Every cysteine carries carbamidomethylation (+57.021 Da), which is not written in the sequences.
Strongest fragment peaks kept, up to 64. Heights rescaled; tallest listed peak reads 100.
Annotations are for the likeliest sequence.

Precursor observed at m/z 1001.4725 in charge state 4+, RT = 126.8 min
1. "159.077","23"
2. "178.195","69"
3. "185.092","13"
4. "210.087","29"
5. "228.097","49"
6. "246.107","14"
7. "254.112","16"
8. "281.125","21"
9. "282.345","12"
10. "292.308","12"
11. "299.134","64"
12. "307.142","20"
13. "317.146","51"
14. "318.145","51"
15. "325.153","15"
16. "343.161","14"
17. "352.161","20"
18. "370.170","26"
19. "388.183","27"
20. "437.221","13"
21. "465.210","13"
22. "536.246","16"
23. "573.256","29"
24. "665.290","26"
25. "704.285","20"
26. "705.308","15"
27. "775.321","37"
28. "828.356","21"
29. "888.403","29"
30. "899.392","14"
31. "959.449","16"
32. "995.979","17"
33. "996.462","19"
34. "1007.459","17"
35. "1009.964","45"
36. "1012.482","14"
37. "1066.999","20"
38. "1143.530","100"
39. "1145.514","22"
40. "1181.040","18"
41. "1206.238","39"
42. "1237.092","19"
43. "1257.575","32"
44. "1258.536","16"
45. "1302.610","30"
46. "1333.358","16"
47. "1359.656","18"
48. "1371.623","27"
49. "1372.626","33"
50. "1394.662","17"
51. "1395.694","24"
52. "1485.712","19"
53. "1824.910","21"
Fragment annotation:
b2+: 159.077
int PS: 185.092
y3-NH3++: 210.087
b3-H2O+: 228.097
b3+: 246.107
b4-H2O+: 299.134
y2+: 307.142
b4+: 317.146
int PGY: 318.145
int NDL: 343.161
b5-H2O+: 370.170
b5+: 388.183
int PGYF: 465.210
y4+: 573.256
int PGYFAE: 665.290
y5+: 704.285
b8+: 705.308
y6+: 775.321
y7+: 888.403
y8+: 959.449
y10+: 1143.530
y11+: 1257.575
y24++: 1302.610
y12+: 1371.623
y12+ M+1: 1372.626
y26++: 1394.662
y17+: 1824.910
Interpretation: ASSAAPGYFAEYALGNDLHQDGGLLLNNPSALAMHECK [90%]
Mass error: -1.7 ppm
Matched intensity: 60%
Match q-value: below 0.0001
Taxon: Homo sapiens
Measured neutral mass: 4001.861 Da
Residues the ladder does not order: A1-S2, P6-Y8, F9-Y12, A13-L14, G15-D21, G22-L26, P29-S30, H35-E36, C37-K38

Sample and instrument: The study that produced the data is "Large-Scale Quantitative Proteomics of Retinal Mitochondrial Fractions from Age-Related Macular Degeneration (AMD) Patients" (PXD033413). The sample was obtained from Homo sapiens. Experimental condition: material: retinal pigment epithelium, organelle-enriched fraction; clinical group: early AMD (Minnesota Grading System stage 2). The protease here was trypsin. The spectra were recorded on Orbitrap Fusion Lumos.